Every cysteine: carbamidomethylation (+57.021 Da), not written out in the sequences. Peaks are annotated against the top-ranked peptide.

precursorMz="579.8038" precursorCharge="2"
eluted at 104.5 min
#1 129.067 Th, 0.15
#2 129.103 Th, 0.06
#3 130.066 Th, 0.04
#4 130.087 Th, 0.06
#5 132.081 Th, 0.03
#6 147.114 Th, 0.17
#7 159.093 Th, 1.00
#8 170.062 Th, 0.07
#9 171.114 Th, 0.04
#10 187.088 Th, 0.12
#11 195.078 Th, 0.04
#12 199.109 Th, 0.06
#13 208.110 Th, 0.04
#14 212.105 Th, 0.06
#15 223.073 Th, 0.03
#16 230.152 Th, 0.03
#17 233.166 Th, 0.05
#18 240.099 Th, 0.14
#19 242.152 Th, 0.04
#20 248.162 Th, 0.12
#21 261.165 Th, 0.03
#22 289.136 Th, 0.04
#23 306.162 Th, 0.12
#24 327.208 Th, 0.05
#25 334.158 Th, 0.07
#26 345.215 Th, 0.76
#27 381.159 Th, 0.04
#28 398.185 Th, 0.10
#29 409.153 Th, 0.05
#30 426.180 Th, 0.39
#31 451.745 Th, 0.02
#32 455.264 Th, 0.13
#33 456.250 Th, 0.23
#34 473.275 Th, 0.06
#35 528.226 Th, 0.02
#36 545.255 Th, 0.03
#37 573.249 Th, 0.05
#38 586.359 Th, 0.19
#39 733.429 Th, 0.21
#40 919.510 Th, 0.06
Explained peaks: y1-18 129.103; y1-17 130.087; y1 147.114; W immonium 159.093; internal-PT-28 171.114; internal-PT 199.109; a2 212.105; b2-17 223.073; y2-18 230.152; b2 240.099; internal-LQ 242.152; y2 248.162; internal-WF-28 306.162; y3-18 327.208; internal-WF 334.158; y3 345.215; a3 398.185; b3-17 409.153; b3 426.180; y7-17^2 451.745; y4-18 455.264; y4-17 456.250; y4 473.275; a4 545.255; b4 573.249; y5 586.359; y6 733.429; y7 919.510
Candidate peptides:
#1 [Glu->pyro-Glu]-EQWFLQPTK (prob. 75%)
#2 something unlisted (prob. 25%)
Measured neutral mass: 1157.593 Da

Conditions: Organism: Bombyx mori. Experimental condition: material: whole animal; time: egg, freshly laid (white); stage: egg. Protein cleavage by trypsin. Spectra from Orbitrap Exploris 480, fragmentation method HCD.